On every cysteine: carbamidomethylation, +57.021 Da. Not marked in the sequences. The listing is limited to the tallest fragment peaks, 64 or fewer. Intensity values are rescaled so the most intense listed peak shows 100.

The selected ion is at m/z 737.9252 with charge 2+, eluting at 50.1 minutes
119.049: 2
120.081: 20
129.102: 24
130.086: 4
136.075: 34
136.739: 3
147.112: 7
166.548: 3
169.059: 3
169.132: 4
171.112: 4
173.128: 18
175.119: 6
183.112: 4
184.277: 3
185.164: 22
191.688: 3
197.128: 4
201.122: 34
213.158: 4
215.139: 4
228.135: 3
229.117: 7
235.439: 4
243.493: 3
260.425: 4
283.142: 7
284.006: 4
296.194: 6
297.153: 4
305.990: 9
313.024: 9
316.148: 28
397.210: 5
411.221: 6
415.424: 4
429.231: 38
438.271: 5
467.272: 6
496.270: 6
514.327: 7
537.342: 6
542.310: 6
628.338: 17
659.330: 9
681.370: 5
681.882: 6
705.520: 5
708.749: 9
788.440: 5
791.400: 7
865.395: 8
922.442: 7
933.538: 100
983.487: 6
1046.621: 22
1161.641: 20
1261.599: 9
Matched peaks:
y1-H2O	129.10
y1-NH3	130.09
Y immonium	136.08
y1	147.11
int PV-CO	169.13
int VA	171.11
a2	173.13
b2-H2O	183.11
int PV	197.13
b2	201.12
int LD	229.12
b3-H2O	296.19
int SLD	316.15
b4-H2O	411.22
b4	429.23
y3	438.27
y8(2+)	467.27
y4	537.34
b5	542.31
y8	933.54
y9	1046.62
y10	1161.64
Rank 1: ISLDLPVAEVYKK
ID confidence: almost certain
Chemical formula: C69H115N15O20 | Precursor error: -5.7 ppm | Intensity explained: 62% | Backbone bonds with an ion: 7 of 12 | From protein: E3 ubiquitin-protein ligase UBR4 (UBR4, Q5T4S7) | Position in protein: 4415-4427 | Observed mass: 1473.836 Da

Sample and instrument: This sample is of Homo sapiens origin. Fragmentation was done with HCD.